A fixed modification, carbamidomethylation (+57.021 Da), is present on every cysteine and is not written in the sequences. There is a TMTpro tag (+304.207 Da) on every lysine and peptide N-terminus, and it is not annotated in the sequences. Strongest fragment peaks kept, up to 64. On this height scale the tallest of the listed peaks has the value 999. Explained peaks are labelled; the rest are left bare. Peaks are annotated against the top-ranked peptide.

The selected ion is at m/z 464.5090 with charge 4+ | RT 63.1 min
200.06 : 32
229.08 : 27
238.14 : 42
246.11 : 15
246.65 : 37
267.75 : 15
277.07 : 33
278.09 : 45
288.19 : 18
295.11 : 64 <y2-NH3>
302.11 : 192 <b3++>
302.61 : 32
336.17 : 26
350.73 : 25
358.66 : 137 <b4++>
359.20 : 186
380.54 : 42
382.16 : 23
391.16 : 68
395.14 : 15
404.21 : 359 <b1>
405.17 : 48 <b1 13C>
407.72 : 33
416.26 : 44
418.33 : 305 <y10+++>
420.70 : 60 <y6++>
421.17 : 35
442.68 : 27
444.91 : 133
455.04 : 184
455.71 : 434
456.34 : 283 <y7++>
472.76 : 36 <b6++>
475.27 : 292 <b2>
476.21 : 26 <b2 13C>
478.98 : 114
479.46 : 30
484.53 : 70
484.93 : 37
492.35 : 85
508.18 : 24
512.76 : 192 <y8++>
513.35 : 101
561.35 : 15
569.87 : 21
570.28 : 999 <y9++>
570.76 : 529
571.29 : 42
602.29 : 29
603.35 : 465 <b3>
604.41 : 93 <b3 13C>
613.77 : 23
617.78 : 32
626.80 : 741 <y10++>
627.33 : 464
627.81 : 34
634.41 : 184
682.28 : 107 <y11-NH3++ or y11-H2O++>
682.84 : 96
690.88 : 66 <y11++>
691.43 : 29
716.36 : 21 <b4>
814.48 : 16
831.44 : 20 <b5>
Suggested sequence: VAQIDLAYHDIHR, probability 0.99
Chemical formula: C77[13C]7H132N22[15N]2O23 | Taxon: Streptomyces formicae

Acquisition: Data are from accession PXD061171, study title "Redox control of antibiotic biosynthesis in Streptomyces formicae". Taxonomy: Streptomyces formicae. Experimental condition: material: whole-cell biomass; medium: SFM agar; time: 5 days growth. The digest was prepared with trypsin. Acquisition: CID on Orbitrap Eclipse. Fragment m/z values are accurate only to about 0.5.